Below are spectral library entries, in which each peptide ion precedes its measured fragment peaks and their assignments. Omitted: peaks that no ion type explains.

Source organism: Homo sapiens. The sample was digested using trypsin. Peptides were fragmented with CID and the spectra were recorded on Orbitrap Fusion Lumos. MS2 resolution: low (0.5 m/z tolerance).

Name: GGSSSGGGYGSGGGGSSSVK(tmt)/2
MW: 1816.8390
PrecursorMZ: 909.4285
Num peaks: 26
376.28 100 y1 or b5
472.37 19 b7-H2O
475.31 16 y2
547.35 5 b8
562.29 60 y3
649.23 63 y4
692.17 14 b9-H2O
722.05 9 y15^2
736.31 9 y5
749.41 19 b10-H2O
765.32 62 y16^2
793.42 19 y6
850.54 64 y7
851.59 9 y7 isotope
854.19 8 b11
950.24 13 b13-H2O
964.53 75 y9
965.45 21 y9 isotope
968.29 23 b13
1051.48 59 y10
1108.74 87 y11
1169.42 7 b16
1253.57 21 y12-H2O
1328.89 28 y13
1385.81 27 y14
1442.54 22 b19 or y15
Posterior probability: 0.99